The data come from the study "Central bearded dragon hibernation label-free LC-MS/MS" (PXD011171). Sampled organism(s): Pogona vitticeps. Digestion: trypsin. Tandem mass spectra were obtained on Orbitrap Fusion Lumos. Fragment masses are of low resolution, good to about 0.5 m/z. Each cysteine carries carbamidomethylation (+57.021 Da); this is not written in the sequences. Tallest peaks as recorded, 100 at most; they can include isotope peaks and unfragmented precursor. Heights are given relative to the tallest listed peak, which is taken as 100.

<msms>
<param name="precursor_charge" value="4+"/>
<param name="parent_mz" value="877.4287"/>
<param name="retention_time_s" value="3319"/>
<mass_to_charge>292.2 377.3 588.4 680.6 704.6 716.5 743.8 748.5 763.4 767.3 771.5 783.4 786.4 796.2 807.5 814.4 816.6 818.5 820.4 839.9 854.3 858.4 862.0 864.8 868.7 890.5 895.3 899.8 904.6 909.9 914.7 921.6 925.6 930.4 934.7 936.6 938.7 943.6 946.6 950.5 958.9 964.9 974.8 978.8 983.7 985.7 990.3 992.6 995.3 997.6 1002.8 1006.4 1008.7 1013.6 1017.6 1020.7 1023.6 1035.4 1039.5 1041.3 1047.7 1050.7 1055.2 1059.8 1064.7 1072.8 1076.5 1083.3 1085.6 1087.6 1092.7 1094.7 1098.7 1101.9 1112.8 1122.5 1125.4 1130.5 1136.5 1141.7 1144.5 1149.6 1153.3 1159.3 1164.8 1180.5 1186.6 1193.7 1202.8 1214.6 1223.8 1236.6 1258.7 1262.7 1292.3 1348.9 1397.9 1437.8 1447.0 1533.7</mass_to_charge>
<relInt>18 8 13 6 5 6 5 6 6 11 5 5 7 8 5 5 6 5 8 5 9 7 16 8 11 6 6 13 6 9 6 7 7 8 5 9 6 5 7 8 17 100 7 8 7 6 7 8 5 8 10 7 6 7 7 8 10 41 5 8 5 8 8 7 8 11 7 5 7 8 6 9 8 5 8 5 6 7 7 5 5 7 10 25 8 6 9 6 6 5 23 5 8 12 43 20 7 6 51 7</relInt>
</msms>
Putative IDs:
1. AGYIPIPVIHEGAENRQQPSYYSGYQPGMQR (confidence 99%)
PTMs: none
Monoisotopic mass: 3505.6837 Da
Precursor error: +0.6 ppm
Bonds covered: 13 of 30
From protein: BAG family molecular chaperone regulator 3 (BAG3, A0A6J0T4C0)
Position in protein: 91-121
Fragment assignments:
b3 292.2
y5 588.4
y6 716.5
y13(2+) or y20-18(3+) 767.3
y22(3+) 862.0
y23(3+) 899.8
y8 936.6
y25(3+) 964.9
y26(3+) 1002.8
y9 1023.6
y28(3+) 1072.8
y20(2+) 1159.3
y10 1186.6
y21(2+) 1223.8
y22(2+) 1292.3
y23(2+) 1348.9
y25(2+) 1447.0
y13 1533.7